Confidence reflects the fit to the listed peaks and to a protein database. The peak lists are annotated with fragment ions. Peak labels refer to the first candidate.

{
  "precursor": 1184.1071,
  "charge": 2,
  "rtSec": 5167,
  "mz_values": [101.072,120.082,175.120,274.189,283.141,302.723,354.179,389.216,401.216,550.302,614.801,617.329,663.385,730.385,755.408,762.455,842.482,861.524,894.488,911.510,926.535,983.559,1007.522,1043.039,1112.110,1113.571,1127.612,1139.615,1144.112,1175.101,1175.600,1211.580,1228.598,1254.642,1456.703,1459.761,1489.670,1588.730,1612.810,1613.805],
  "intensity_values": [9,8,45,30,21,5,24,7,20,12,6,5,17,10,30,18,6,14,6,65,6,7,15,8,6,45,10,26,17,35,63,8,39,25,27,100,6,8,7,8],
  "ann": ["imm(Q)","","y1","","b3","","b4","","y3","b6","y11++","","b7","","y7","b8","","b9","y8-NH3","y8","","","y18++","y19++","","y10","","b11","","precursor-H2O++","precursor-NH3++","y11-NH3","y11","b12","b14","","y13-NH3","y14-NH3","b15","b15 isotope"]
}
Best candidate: PGQAPVLVVYDDSDRPSGIPER
Est. probability: 0.99
Formula: C103H163N29O35; Error: +5.5 ppm; Explained intensity: 74%; Bonds covered: 12 of 21; Protein: Immunoglobulin lambda variable 3-21 (IGLV3-21, P80748); Taxon: Homo sapiens; Measured neutral mass: 2366.200 Da; Order taken from the database: P1-Q3, P5-V6, Y10-D11, S13-D14, P16-I19, P20-E21

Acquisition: Source species: Homo sapiens. The sample: material: saliva; clinical group: healthy; fraction: 4. Enzymatic digestion was performed using trypsin. How were the ions fragmented? By HCD.